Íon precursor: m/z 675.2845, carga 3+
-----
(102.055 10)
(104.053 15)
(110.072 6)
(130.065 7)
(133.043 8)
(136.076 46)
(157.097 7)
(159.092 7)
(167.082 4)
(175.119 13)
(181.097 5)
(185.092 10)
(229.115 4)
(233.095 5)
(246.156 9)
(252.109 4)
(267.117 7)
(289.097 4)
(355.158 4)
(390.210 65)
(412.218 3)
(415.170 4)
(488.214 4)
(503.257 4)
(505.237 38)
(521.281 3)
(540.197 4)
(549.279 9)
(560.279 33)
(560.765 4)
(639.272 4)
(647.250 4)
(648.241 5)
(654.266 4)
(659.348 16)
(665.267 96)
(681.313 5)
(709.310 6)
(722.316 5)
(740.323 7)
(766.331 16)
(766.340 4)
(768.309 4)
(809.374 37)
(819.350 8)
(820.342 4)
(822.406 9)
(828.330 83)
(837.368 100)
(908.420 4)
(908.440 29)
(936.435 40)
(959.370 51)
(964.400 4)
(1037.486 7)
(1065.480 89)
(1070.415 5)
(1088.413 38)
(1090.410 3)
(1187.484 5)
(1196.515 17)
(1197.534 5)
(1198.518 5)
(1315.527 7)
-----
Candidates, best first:
1. PSINHC[Carbamidomethyl]GAVEMYC[Carbamidomethyl]DGSAR - high
PTMs: carbamidomethylation on C6 and carbamidomethylation on C13; Molecular formula: C81H126N26O29S3; Monoisotopic mass: 2022.8346 Da; Cleavages seen: 14 of 17; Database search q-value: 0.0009; Taxon: Trypanosoma brucei; Termini: one end was not made by the enzyme; Residues the ladder does not order: P1-S2, I3-N4, G15-S16
Peaks accounted for: imm. E 102.055; imm. M 104.053; imm. H 110.072; imm. C(cam) 133.043; imm. Y 136.076; a2 157.097; b2-H2O 167.082; y1 175.119; b2 185.092; y2 246.156; int. NH 252.109; int. C[Carbamidomethyl]GA 289.097; b6++ 355.158; y4 390.210; b4 412.218; y5-NH3 488.214; y5 505.237; a5 521.281; b5 549.279; y6-H2O 647.250; y6-NH3 648.241; y6 665.267; a6 681.313; b6 709.310; b7 766.331; a8 809.374; b8-H2O 819.350; b8-NH3 820.342; y7 828.330; b8 837.368; a9 908.440; b9 936.435; y8 959.370; a10 1037.486; b10 1065.480; y9 1088.413; y10 1187.484; b11 1196.515

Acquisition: The sample was obtained from Trypanosoma brucei. The sample: material: cells; time: bloodstream form. Digestion was done with trypsin. MS/MS acquired on Q Exactive. Fragment peaks have been charge-reduced to 1+ wherever their charge could be determined.